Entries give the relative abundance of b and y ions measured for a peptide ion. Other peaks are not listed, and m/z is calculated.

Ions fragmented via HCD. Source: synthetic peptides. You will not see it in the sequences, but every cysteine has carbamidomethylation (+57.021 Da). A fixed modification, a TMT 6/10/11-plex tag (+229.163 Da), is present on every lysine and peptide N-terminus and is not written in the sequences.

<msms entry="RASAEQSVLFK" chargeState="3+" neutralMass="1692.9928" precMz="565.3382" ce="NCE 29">
<data>
  <ion mz="193.64" ab="1" ann="b1++"/>
  <ion mz="262.18" ab="3" ann="y2++"/>
  <ion mz="272.67" ab="2" ann="b3++"/>
  <ion mz="308.19" ab="2" ann="b4++"/>
  <ion mz="318.72" ab="5" ann="y3++"/>
  <ion mz="372.71" ab="20" ann="b5++"/>
  <ion mz="376.28" ab="38" ann="y1"/>
  <ion mz="436.74" ab="28" ann="b6++"/>
  <ion mz="480.26" ab="61" ann="b7++"/>
  <ion mz="523.34" ab="100" ann="y2"/>
  <ion mz="529.79" ab="85" ann="b8++"/>
  <ion mz="586.34" ab="56" ann="b9++"/>
  <ion mz="615.38" ab="1" ann="b4"/>
  <ion mz="636.43" ab="71" ann="y3"/>
  <ion mz="659.87" ab="8" ann="b10++"/>
  <ion mz="735.50" ab="10" ann="y4"/>
  <ion mz="744.42" ab="5" ann="b5"/>
  <ion mz="822.53" ab="10" ann="y5"/>
  <ion mz="872.48" ab="3" ann="b6"/>
  <ion mz="950.59" ab="3" ann="y6"/>
  <ion mz="959.51" ab="6" ann="b7"/>
  <ion mz="1058.58" ab="5" ann="b8"/>
</data>
</msms>

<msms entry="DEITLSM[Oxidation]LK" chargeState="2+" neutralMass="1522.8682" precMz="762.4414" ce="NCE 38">
<data>
  <ion mz="345.20" ab="58" ann="b1"/>
  <ion mz="376.28" ab="60" ann="y1"/>
  <ion mz="474.24" ab="100" ann="b2"/>
  <ion mz="489.36" ab="28" ann="y2"/>
  <ion mz="587.32" ab="48" ann="b3"/>
  <ion mz="636.40" ab="3" ann="y3"/>
  <ion mz="688.37" ab="52" ann="b4"/>
  <ion mz="723.43" ab="7" ann="y4"/>
  <ion mz="801.46" ab="31" ann="b5"/>
  <ion mz="836.51" ab="3" ann="y5"/>
  <ion mz="888.49" ab="25" ann="b6"/>
  <ion mz="937.56" ab="4" ann="y6"/>
  <ion mz="1035.52" ab="2" ann="b7"/>
  <ion mz="1050.64" ab="1" ann="y7"/>
  <ion mz="1148.61" ab="2" ann="b8"/>
</data>
</msms>

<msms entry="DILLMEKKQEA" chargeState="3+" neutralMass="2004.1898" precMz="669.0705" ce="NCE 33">
<data>
  <ion mz="345.20" ab="100" ann="b1"/>
  <ion mz="458.28" ab="39" ann="b2"/>
  <ion mz="531.34" ab="46" ann="y5++"/>
  <ion mz="571.37" ab="54" ann="b3"/>
  <ion mz="595.86" ab="16" ann="y6++"/>
  <ion mz="651.40" ab="15" ann="b7++"/>
  <ion mz="661.38" ab="31" ann="y7++"/>
  <ion mz="684.45" ab="43" ann="b4"/>
  <ion mz="704.41" ab="21" ann="y4"/>
  <ion mz="717.92" ab="32" ann="y8++"/>
  <ion mz="774.47" ab="29" ann="y9++"/>
  <ion mz="815.49" ab="28" ann="b5"/>
  <ion mz="830.03" ab="4" ann="b8++"/>
  <ion mz="831.01" ab="40" ann="y10++"/>
  <ion mz="944.53" ab="15" ann="b6"/>
  <ion mz="1190.71" ab="5" ann="y6"/>
  <ion mz="1321.76" ab="5" ann="y7"/>
</data>
</msms>

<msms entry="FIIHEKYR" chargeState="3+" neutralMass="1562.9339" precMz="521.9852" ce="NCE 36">
<data>
  <ion mz="175.12" ab="100" ann="y1"/>
  <ion mz="348.22" ab="15" ann="y3++"/>
  <ion mz="370.74" ab="11" ann="b4++"/>
  <ion mz="377.24" ab="16" ann="b1"/>
  <ion mz="435.26" ab="5" ann="b5++"/>
  <ion mz="481.27" ab="17" ann="y5++"/>
  <ion mz="490.32" ab="23" ann="b2"/>
  <ion mz="537.82" ab="13" ann="y6++"/>
  <ion mz="594.36" ab="17" ann="y7++"/>
  <ion mz="603.41" ab="30" ann="b3"/>
  <ion mz="613.89" ab="12" ann="b6++"/>
  <ion mz="695.42" ab="24" ann="b7++"/>
  <ion mz="740.47" ab="8" ann="b4"/>
  <ion mz="824.48" ab="6" ann="y4"/>
  <ion mz="869.51" ab="15" ann="b5"/>
  <ion mz="961.54" ab="13" ann="y5"/>
</data>
</msms>

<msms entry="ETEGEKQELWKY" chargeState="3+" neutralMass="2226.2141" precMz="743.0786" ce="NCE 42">
<data>
  <ion mz="359.21" ab="82" ann="b1"/>
  <ion mz="460.26" ab="33" ann="b2"/>
  <ion mz="539.34" ab="73" ann="y2"/>
  <ion mz="566.82" ab="25" ann="b6++"/>
  <ion mz="589.30" ab="48" ann="b3"/>
  <ion mz="630.85" ab="29" ann="b7++"/>
  <ion mz="646.32" ab="28" ann="b4"/>
  <ion mz="695.37" ab="100" ann="b8++"/>
  <ion mz="725.42" ab="62" ann="y3"/>
  <ion mz="726.93" ab="9" ann="y7++"/>
  <ion mz="751.91" ab="33" ann="b9++"/>
  <ion mz="775.37" ab="54" ann="b5"/>
  <ion mz="791.46" ab="2" ann="y8++"/>
  <ion mz="819.97" ab="13" ann="y9++"/>
  <ion mz="838.50" ab="30" ann="y4"/>
  <ion mz="844.95" ab="12" ann="b10++"/>
  <ion mz="884.49" ab="5" ann="y10++"/>
  <ion mz="935.01" ab="9" ann="y11++"/>
  <ion mz="967.55" ab="16" ann="y5"/>
  <ion mz="1095.60" ab="12" ann="y6"/>
  <ion mz="1132.62" ab="6" ann="b6"/>
  <ion mz="1260.68" ab="6" ann="b7"/>
  <ion mz="1389.73" ab="11" ann="b8"/>
  <ion mz="1502.81" ab="5" ann="b9"/>
</data>
</msms>

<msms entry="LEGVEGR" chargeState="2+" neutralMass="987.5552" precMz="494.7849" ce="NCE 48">
<data>
  <ion mz="175.12" ab="54" ann="y1"/>
  <ion mz="232.14" ab="100" ann="y2"/>
  <ion mz="343.25" ab="29" ann="b1"/>
  <ion mz="361.18" ab="7" ann="y3"/>
  <ion mz="460.25" ab="2" ann="y4"/>
  <ion mz="472.30" ab="30" ann="b2"/>
  <ion mz="517.27" ab="25" ann="y5"/>
  <ion mz="529.32" ab="59" ann="b3"/>
  <ion mz="628.39" ab="11" ann="b4"/>
  <ion mz="646.32" ab="7" ann="y6"/>
  <ion mz="757.43" ab="3" ann="b5"/>
</data>
</msms>

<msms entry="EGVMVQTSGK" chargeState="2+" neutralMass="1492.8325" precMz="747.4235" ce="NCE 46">
<data>
  <ion mz="359.21" ab="48" ann="b1"/>
  <ion mz="376.28" ab="19" ann="y1"/>
  <ion mz="416.23" ab="95" ann="b2"/>
  <ion mz="433.30" ab="20" ann="y2"/>
  <ion mz="515.30" ab="100" ann="b3"/>
  <ion mz="520.33" ab="20" ann="y3"/>
  <ion mz="621.38" ab="17" ann="y4"/>
  <ion mz="646.34" ab="68" ann="b4"/>
  <ion mz="745.41" ab="17" ann="b5"/>
  <ion mz="749.44" ab="8" ann="y5"/>
  <ion mz="848.50" ab="5" ann="y6"/>
  <ion mz="873.47" ab="10" ann="b6"/>
  <ion mz="974.52" ab="1" ann="b7"/>
  <ion mz="979.54" ab="2" ann="y7"/>
</data>
</msms>

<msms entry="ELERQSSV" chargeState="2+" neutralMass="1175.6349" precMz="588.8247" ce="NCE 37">
<data>
  <ion mz="118.09" ab="17" ann="y1"/>
  <ion mz="205.12" ab="50" ann="y2"/>
  <ion mz="292.15" ab="12" ann="y3"/>
  <ion mz="359.21" ab="58" ann="b1"/>
  <ion mz="379.22" ab="100" ann="b4++"/>
  <ion mz="443.25" ab="34" ann="b5++"/>
  <ion mz="472.30" ab="43" ann="b2"/>
  <ion mz="486.77" ab="34" ann="b6++"/>
  <ion mz="530.29" ab="54" ann="b7++"/>
  <ion mz="576.31" ab="45" ann="y5"/>
  <ion mz="601.34" ab="93" ann="b3"/>
  <ion mz="705.35" ab="18" ann="y6"/>
  <ion mz="757.44" ab="25" ann="b4"/>
  <ion mz="818.44" ab="52" ann="y7"/>
</data>
</msms>